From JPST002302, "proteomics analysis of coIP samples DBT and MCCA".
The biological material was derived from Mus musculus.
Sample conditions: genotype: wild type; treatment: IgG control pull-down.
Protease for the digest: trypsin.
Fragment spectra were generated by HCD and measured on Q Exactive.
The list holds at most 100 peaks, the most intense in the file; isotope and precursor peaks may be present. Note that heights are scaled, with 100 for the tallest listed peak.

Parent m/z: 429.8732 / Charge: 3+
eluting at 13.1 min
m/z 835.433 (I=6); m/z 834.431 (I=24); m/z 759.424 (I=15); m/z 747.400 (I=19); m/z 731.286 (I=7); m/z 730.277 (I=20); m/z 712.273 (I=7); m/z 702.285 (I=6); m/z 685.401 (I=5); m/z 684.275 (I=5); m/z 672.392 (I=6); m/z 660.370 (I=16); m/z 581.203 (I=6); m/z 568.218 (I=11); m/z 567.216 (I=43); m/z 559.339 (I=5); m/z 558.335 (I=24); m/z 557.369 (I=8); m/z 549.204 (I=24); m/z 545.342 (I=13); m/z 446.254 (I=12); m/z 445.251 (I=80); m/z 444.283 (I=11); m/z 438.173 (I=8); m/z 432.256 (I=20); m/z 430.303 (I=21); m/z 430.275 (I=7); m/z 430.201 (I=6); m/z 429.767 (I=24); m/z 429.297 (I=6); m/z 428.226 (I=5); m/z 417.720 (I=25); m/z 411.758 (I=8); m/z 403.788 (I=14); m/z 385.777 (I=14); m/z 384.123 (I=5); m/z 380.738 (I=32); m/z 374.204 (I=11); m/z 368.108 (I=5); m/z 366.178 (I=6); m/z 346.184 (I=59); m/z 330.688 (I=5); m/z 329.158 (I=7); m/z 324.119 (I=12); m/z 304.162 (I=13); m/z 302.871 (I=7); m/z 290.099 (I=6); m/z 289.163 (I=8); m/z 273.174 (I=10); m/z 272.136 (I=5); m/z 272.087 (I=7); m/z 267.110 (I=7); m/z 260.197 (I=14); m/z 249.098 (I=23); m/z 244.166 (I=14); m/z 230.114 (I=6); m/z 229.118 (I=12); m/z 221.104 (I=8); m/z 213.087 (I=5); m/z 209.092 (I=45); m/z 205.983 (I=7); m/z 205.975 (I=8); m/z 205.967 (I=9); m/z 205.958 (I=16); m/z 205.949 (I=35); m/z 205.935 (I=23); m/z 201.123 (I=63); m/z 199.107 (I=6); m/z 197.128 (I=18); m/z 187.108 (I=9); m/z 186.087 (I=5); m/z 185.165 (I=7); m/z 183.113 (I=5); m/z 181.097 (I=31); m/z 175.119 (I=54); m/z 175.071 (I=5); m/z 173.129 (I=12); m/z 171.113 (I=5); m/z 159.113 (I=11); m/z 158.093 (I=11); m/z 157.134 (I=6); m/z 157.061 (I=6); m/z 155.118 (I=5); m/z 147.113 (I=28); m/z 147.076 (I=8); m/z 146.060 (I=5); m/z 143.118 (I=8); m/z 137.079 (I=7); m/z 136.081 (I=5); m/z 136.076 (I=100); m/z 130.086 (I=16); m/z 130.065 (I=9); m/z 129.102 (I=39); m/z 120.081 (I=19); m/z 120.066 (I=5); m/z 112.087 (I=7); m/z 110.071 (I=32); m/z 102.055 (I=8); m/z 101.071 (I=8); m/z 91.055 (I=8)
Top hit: [Acetyl]-SHGQDYLVGNR
Probability correct: 90%
Mods: acetylation on the N-terminus; Chemical formula: C54H82N18O19; Calculated mass: 1286.6004 Da; Explained intensity: 38%; Bond coverage: 7 of 10; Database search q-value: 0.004; Order not shown by the fragments: S1-H2, G3-D5
Ions assigned:
* 175.12 = y_1
* 289.16 = y_2
* 346.18 = y_3
* 445.25 = y_4
* 558.34 = y_5
* 267.11 = b_2
* 567.22 = b_5
* 730.28 = b_6
* 158.09 = y_1-NH3
* 272.14 = y_2-NH3
* 329.16 = y_3-NH3
* 428.23 = y_4-NH3
* 249.10 = b_2-H2O
* 549.20 = b_5-H2O
* 712.27 = b_6-H2O
* 102.06 = a_1
* 702.29 = a_6
* 438.17 = internal HGQD
* 101.07 = immonium Q
* 110.07 = immonium H
* 112.09 = immonium R-NH3
* 136.08 = immonium Y
* 137.08 = immonium Y iso1
* 446.25 = y_4 iso1
* 559.34 = y_5 iso1
* 568.22 = b_5 iso1
* 731.29 = b_6 iso1